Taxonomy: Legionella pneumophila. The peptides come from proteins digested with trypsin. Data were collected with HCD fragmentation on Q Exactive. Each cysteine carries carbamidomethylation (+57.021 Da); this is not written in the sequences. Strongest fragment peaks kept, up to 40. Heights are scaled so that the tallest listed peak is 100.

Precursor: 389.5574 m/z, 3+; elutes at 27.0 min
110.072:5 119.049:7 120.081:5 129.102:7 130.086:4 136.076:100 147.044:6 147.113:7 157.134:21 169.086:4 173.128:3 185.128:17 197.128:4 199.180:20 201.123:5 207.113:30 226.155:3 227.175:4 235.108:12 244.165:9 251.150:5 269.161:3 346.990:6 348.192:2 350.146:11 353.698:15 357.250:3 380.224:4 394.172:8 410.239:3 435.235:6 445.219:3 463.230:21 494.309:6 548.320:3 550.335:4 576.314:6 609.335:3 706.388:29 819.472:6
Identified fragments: 147.113 y1 +K; 244.165 y2 +P; 357.250 y3 +L; 494.309 y4 +H; 609.335 y5 +D; 706.388 y6 +P; 353.698 y6^2; 819.472 y7 +L; 410.239 y7^2; 235.108 b2 +YA; 348.192 b3 +I; 129.102 y1-H2O; 130.086 y1-NH3; 226.155 y2-H2O; 207.113 a2; 157.134 internal AI-CO; 185.128 internal AI; 199.180 internal IL-CO; 227.175 internal IL; 251.150 internal HL; 350.146 internal PDH; 463.230 internal LPDH; 110.072 imm H; 136.076 imm Y
Call: YAILPDHLPK (confidence 0.99)
Theoretical neutral mass: 1165.6495 Da; Precursor mass error: +0.7 ppm; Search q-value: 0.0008; Stretches of unproven order: Y1-A2